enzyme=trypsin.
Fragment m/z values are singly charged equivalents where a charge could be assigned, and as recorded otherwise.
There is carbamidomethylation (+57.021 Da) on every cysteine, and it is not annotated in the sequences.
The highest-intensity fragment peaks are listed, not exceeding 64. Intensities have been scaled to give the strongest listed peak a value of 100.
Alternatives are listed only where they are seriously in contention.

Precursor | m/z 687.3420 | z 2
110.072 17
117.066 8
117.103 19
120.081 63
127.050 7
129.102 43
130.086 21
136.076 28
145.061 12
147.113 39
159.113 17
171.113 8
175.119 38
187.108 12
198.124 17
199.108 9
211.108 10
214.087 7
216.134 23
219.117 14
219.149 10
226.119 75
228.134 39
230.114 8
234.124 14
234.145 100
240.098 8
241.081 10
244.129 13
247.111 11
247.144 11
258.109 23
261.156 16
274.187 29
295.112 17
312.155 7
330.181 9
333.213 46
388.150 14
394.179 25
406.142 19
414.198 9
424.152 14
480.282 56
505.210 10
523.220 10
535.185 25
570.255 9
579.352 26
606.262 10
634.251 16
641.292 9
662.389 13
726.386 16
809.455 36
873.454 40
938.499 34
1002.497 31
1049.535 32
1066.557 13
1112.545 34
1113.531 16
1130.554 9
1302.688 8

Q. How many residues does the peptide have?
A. Its length is 12 residues.

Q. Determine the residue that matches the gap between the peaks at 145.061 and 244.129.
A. The interval measures 99.068 and matches valine (V), residue mass 99.068.

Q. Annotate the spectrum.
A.
147.113	y1
234.145	y2
333.213	y3
480.282	y4
579.352	y5
726.386	y6
873.454	y7
1002.497	y8
1130.554	y9
145.061	b2
244.129	b3
129.102	y1-H2O
130.086	y1-NH3
662.389	y6-CH4SO
809.455	y7-CH4SO
938.499	y8-CH4SO
1066.557	y9-CH4SO
1112.545	y9-H2O
1113.531	y9-NH3
127.050	b2-H2O
226.119	b3-H2O
117.066	a2
216.134	a3
159.113	internal SV-CO
187.108	internal SV
219.117	internal M[+15.9949]V-CO
219.149	internal VF-CO
228.134	internal VQ
230.114	internal QE-CO
240.098	internal QE-H2O
247.111	internal M[+15.9949]V
247.144	internal VF
258.109	internal QE
295.112	internal FM[+15.9949]
394.179	internal FM[+15.9949]V
406.142	internal EFM[+15.9949]-H2O
424.152	internal EFM[+15.9949]
523.220	internal EFM[+15.9949]V
120.081	F immonium

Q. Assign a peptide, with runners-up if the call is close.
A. GSVQEFM[+15.9949]VFVSK
Est. probability: 99%

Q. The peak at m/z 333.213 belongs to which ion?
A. The signal at m/z 333.213 is annotated y3: the last 3 residues (VSK), charge 1+.

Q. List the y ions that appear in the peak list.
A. y1, y2, y3, y4, y5, y6, y7, y8 and y9.

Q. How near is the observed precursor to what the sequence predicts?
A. Taking 687.3421 as the calculated m/z, the error equals -0.2 ppm.

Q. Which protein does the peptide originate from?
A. SFRICE_001176 (LOC126910790, A0A2H1VJ73, Spodoptera frugiperda), residues 35 to 46.